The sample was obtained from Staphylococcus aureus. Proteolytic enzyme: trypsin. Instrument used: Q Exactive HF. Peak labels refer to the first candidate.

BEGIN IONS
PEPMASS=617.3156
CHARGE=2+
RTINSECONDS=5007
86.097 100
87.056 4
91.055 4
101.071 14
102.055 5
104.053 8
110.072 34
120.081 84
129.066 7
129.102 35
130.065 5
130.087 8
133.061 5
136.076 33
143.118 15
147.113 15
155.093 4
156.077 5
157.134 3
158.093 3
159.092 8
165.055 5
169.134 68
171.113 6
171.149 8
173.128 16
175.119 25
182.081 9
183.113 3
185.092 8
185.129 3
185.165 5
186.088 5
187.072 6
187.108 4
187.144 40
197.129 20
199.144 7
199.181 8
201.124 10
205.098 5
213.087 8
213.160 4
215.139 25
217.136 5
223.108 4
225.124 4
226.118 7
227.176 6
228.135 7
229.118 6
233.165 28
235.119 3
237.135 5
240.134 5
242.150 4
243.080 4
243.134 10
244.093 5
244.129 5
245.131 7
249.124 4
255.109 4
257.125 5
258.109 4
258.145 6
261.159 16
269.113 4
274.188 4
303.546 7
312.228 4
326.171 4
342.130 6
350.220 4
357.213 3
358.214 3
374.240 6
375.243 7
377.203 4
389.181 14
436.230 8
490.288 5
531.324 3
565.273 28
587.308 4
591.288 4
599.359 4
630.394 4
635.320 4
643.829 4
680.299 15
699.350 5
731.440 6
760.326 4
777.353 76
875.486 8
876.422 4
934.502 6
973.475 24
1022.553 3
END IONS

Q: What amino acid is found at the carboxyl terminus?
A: That is arginine (R).

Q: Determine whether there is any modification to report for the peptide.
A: No modification to report.

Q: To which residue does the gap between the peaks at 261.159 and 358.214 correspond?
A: Gap of 97.055 observed, consistent with residue mass 97.053 for proline (P).

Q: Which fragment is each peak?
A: y1 +R 175.12, y3 +FN 436.23, y4 +E 565.27, y5 +D 680.30, y6 +P 777.35, y6++ 389.18, y7 +V 876.42, y8 +P 973.48, b2 +LF 261.16, b3 +P 358.21, y1-NH3 158.09, y6-NH3 760.33, a2 233.17, internal-PDE 342.13, L/I immonium 86.10, N immonium 87.06, E immonium 102.06, F immonium 120.08

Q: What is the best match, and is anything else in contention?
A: LFPVPDEFNR
Confidence: 0.99
Other possibilities: none found

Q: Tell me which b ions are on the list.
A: b2 and b3.